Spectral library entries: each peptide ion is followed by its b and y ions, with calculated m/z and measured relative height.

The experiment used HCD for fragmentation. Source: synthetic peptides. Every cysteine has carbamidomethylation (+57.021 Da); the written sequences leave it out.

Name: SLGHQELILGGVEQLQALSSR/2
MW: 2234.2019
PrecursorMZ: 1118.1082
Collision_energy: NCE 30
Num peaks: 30
175.1190 114 y1
262.1510 62 y2
349.1830 289 y3
395.2037 385 b4
462.2671 134 y4
523.2623 455 b5
533.3042 190 y5
652.3049 537 b6
661.3628 174 y6
765.3890 768 b7
774.4468 108 y7
878.4730 666 b8
902.5054 124 y8
989.5394 119 y18(2+)
991.5571 396 b9
1018.0502 87 y19(2+)
1031.5480 224 y9
1048.5786 102 b10
1105.6000 50 b11
1130.6165 85 y10
1187.6378 341 y11
1204.6685 105 b12
1244.6593 999 y12
1333.7111 39 b13
1357.7434 990 y13
1470.8275 417 y14
1574.8536 39 b15
1583.9115 206 y15
1712.9541 177 y16
1841.0127 110 y17

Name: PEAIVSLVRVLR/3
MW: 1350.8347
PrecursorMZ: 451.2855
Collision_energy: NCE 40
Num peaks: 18
175.1190 489 y1
227.1026 353 b2
288.2030 44 y2
298.1397 165 b3
321.7241 16 y5(2+)
378.2661 41 y6(2+)
387.2714 65 y3
411.2238 23 b4
421.7822 95 y7(2+)
471.3164 352 y8(2+)
527.8584 298 y9(2+)
543.3726 28 y4
563.3770 998 y10(2+)
627.8983 999 y11(2+)
642.4410 30 y5
755.5250 25 y6
842.5571 116 y7
941.6255 62 y8

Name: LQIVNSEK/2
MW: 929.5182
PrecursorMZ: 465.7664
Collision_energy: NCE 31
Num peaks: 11
147.1128 94 y1
242.1499 544 b2
276.1554 33 y2
288.6530 10 y5(2+)
355.2340 49 b3
363.1874 82 y3
409.2243 32 y7(2+)
477.2303 189 y4
576.2988 333 y5
689.3828 999 y6
817.4414 127 y7

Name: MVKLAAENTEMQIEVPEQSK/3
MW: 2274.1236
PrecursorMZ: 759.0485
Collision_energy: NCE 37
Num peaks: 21
147.1128 125 y1
231.1162 40 b2
234.1448 52 y2
344.1872 70 y6(2+)
359.2112 26 b3
362.2034 107 y3
472.2952 72 b4
491.2460 61 y4
543.3323 64 b5
588.2988 999 y5
614.3694 35 b6
687.3672 171 y6
743.4120 51 b7
816.4098 180 y7
844.4233 27 b15(2+)
857.4550 86 b8
929.4938 132 y8
958.5026 30 b9
1057.5524 35 y9
1087.5452 64 b10
1218.5857 27 b11

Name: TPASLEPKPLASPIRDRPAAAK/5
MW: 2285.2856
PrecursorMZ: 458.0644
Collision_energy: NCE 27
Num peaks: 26
147.1128 28 y1
199.1077 84 b2
229.1421 5 y5(2+)
270.1448 23 b3
307.1927 6 y6(2+)
357.1768 20 b4
418.2422 34 y12(3+)
455.9369 56 y13(3+)
457.2769 11 y5
470.2609 54 b5
488.2878 999 y14(3+)
530.9861 21 y15(3+)
547.8251 109 y10(2+)
553.3162 9 b11(2+)
563.3370 140 y16(3+)
591.3411 30 y11(2+)
599.3035 64 b6
606.3513 19 y17(3+)
626.8597 158 y12(2+)
644.0460 55 y18(3+)
673.0566 96 y19(3+)
683.4017 98 y13(2+)
696.7357 64 y20(3+)
731.9281 270 y14(2+)
795.9756 7 y15(2+)
844.5020 34 y16(2+)

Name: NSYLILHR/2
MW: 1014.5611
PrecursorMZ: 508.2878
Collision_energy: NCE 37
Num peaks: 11
175.1190 816 y1
202.0822 306 b2
312.1779 262 y2
365.1456 425 b3
425.2619 653 y3
451.2664 42 y7(2+)
478.2296 43 b4
538.3460 941 y4
651.4301 999 y5
814.4934 490 y6
901.5254 118 y7

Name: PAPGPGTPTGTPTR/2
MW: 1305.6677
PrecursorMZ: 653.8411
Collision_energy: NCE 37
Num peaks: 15
169.0972 236 b2
175.1190 179 y1
323.1714 118 b4
365.1981 118 y7(2+)
373.2194 114 y3
415.7220 70 y8(2+)
492.7591 141 y10(2+)
531.2885 71 y5
569.7962 322 y12(2+)
729.3890 999 y7
830.4366 82 y8
887.4581 170 y9
984.5109 106 y10
1041.5323 235 y11
1138.5851 162 y12

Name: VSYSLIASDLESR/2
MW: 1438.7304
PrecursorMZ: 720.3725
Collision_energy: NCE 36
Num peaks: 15
175.1190 136 y1
187.1077 175 b2
262.1510 344 y2
350.1711 32 b3
391.1936 49 y3
437.2031 34 b4
504.2776 548 y4
619.3046 138 y5
706.3366 575 y6
777.3737 999 y7
890.4578 778 y8
1003.5419 267 y9
1090.5739 381 y10
1253.6372 137 y11
1340.6692 104 y12

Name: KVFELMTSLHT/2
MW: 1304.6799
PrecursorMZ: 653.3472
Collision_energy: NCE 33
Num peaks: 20
120.0655 83 y1
228.1707 288 b2
257.1244 999 y2
370.2085 111 y3
375.2391 96 b3
425.2306 10 b7(2+)
457.2405 168 y4
504.2816 80 b4
558.2882 242 y5
593.8181 139 b10(2+)
617.3657 91 b5
689.3287 221 y6
748.4062 69 b6
802.4128 244 y7
849.4539 43 b7
931.4553 173 y8
936.4859 91 b8
1049.5699 172 b9
1078.5238 500 y9
1177.5922 139 y10

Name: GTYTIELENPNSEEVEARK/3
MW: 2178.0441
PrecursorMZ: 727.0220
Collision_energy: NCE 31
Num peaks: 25
147.1128 50 y1
159.0764 155 b2
322.1397 77 b3
374.2510 218 y3
423.1874 310 b4
474.2433 70 y8(2+)
503.2936 269 y4
531.2647 57 y9(2+)
536.2715 52 b5
579.7911 938 y10(2+)
602.3621 153 y5
636.8126 568 y11(2+)
701.3339 374 y12(2+)
731.4046 226 y6
757.8759 609 y13(2+)
822.3972 999 y14(2+)
860.4472 185 y7
878.9392 551 y15(2+)
929.4631 452 y16(2+)
947.4792 310 y8
1061.5186 167 y18(2+)
1061.5222 167 y9
1158.5750 981 y10
1272.6179 322 y11
1401.6605 61 y12